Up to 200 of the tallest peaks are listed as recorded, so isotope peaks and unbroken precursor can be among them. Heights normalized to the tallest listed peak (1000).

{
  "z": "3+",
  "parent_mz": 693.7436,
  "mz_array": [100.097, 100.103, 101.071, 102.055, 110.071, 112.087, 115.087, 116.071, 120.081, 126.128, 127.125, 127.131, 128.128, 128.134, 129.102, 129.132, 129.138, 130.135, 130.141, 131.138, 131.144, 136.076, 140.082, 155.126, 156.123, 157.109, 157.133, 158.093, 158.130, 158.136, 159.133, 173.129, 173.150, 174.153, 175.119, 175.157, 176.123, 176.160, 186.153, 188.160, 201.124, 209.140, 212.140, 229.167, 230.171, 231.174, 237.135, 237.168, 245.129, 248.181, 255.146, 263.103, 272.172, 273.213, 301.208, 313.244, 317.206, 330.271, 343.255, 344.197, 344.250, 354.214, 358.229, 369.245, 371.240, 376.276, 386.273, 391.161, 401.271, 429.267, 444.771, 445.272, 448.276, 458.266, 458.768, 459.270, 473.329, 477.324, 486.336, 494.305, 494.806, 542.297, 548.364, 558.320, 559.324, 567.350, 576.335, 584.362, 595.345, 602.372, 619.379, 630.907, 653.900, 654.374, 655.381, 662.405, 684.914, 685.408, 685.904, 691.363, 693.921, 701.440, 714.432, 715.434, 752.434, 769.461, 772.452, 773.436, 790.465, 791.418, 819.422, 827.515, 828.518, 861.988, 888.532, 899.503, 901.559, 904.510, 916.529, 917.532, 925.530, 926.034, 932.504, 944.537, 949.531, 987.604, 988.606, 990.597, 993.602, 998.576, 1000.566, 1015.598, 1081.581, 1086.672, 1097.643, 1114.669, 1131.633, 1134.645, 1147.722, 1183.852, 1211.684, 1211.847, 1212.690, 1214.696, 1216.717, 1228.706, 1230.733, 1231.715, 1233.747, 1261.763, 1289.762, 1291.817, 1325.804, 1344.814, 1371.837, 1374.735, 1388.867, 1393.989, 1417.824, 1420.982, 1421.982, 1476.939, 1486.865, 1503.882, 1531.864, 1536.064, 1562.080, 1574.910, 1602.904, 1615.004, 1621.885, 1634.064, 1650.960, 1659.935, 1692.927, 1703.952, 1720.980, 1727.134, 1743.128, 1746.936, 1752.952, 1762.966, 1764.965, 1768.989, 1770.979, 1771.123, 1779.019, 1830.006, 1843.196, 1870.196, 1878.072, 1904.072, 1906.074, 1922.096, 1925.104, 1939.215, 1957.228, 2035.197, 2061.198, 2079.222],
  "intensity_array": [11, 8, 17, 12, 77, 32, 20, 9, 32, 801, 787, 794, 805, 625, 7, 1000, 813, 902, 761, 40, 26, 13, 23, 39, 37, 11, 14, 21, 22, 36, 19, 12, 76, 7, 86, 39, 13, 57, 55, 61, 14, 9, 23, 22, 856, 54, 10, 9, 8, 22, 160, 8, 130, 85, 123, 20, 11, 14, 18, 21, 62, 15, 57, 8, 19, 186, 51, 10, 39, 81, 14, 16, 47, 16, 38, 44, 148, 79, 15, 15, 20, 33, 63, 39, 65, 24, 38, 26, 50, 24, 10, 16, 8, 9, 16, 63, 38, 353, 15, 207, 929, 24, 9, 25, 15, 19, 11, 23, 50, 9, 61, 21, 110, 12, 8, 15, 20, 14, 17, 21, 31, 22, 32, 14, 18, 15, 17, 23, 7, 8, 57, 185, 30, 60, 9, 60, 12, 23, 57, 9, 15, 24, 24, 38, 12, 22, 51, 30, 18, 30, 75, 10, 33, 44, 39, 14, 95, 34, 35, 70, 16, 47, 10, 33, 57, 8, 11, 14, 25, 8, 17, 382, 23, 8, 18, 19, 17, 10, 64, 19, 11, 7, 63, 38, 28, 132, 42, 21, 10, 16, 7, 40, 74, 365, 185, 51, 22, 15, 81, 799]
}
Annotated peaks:
376.276 → y1 +K[TMT6plex]
477.324 → y2 +T
548.364 → y3 +A
662.405 → y4 +N
790.465 → y5 +Q
1147.722 → y6 +K[TMT6plex]
630.907 → y7^2 +L
1388.867 → y8 +Q
1503.882 → y9 +D
1650.960 → y10 +F
1779.019 → y12 +GA
301.208 → b1 +[TMT6plex]-A
358.229 → b2 +G
429.267 → b3 +A
576.335 → b4 +F
691.363 → b5 +D
819.422 → b6 +Q
932.504 → b7 +L
1289.762 → b8 +K[TMT6plex]
1417.824 → b9 +Q
1531.864 → b10 +N
1602.904 → b11 +A
1703.952 → b12 +T
772.452 → y5-18
773.436 → y5-17
1371.837 → y8-17
1486.865 → y9-17
558.320 → b4-18
273.213 → a1
401.271 → a3
904.510 → a7
1261.763 → a8
1574.910 → a11
2079.222 → precursor
391.161 → int FDQ
714.432 → int DQLK[TMT6plex]
101.071 → imm(Q)
120.081 → imm(F)
230.171 → cleaved tag
126.128 → reporter
127.125 → reporter
127.131 → reporter
128.128 → reporter
128.134 → reporter
129.132 → reporter
129.138 → reporter
130.135 → reporter
130.141 → reporter
131.138 → reporter
131.144 → reporter
231.174 → cleaved tag M+1
Likeliest peptide: [TMT6plex]-AGAFDQLK[TMT6plex]QNATK[TMT6plex]
Est. probability: 99%
Modifications: a TMT 6/10/11-plex tag on the N-terminus, a TMT 6/10/11-plex tag on K8 and a TMT 6/10/11-plex tag on K13
Formula: C84[13C]12H158N21[15N]3O26
Calculated monoisotopic mass: 2078.2093 Da
Matched intensity: 62%
Cleavages seen: 12 of 12
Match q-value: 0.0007
From protein: Signal recognition particle subunit SRP54 (SRP54, P61011)
Residues: 142-154
Species: Homo sapiens
Neutral mass: 2078.209 Da
Order not shown by the fragments: none

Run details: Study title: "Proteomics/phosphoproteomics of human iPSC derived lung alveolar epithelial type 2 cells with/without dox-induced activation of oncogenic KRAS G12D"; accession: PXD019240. The sample under study is from Homo sapiens. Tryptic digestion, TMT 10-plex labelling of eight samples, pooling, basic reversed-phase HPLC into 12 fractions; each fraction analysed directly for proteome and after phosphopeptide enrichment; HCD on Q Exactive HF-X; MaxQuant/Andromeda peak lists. The sample: strain: iPSC line with NKX2-1 GFP and SFTPC tdTomato reporters; material: iPSC-derived alveolar epithelial type 2 cells; genotype: doxycycline-inducible KRAS G12D in AAVS1; extract: whole proteome; tmt mix: doxycycline vs vehicle. The enzyme used for digestion was trypsin. Data were collected on Q Exactive HF-X. Fragment m/z values are singly charged equivalents where a charge could be assigned, and as recorded otherwise.